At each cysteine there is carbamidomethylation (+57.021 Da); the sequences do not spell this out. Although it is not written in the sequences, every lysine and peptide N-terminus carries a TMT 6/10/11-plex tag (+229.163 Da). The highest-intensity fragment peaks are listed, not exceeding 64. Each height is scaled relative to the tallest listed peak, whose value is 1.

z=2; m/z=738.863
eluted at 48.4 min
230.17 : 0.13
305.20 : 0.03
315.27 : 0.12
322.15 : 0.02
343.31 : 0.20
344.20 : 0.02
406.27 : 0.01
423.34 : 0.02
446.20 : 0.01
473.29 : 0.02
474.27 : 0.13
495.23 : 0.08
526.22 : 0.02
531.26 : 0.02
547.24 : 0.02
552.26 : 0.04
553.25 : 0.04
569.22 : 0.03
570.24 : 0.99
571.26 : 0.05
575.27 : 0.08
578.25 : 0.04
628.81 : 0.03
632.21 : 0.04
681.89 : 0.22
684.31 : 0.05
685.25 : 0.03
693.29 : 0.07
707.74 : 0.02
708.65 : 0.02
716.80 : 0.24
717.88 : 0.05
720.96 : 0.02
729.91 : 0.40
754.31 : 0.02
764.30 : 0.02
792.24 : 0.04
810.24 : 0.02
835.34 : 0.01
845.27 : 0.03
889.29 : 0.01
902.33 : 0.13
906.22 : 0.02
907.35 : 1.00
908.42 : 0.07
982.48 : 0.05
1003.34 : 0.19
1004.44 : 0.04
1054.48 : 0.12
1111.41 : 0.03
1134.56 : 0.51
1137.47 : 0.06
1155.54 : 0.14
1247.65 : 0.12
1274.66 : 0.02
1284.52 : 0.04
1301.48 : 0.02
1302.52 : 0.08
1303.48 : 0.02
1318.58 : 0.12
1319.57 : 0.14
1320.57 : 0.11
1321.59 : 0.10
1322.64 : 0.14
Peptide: IMTGCDFTFR
Estimated confidence: 65%
Alternatives: LMTGCDFTFR, probability 35%
The I/L forms fit the peaks equally well.
Neutral mass: 1475.711 Da
Fragment annotation for the first candidate: y2-NH3 (305.20); a1 (315.27); y2 (322.15); b1 or y5^2+ (343.31); a2 (446.20); b2 (474.27); a3 (547.24); y4-H2O (552.26); y4-NH3 (553.25); y4 (570.24); y4 iso1 (571.26); b3 (575.27); b4 (632.21); p-H2O^2+ (729.91); b5 (792.24); y6 (845.27); y7 (902.33); b6 (907.35); b6 iso1 (908.42); y8 (1003.34); y8 iso1 (1004.44); b7 (1054.48); y9 (1134.56); b8-H2O (1137.47); b8 (1155.54); a9 (1274.66); b9-H2O (1284.52); b9 (1302.52); b9 iso1 (1303.48)

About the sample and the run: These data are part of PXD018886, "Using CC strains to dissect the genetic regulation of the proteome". Material from Mus musculus was analysed. Sample details: material: liver; strain: Collaborative Cross inbred strains (mixed); mixed: 10 Collaborative Cross mice of both sexes plus pooled reference channel. Peptides were produced with trypsin as the protease. Mass spectrometer: Orbitrap Fusion Lumos. Fragmentation method: CID. Low-resolution MS/MS; allow 0.5 m/z on fragment masses.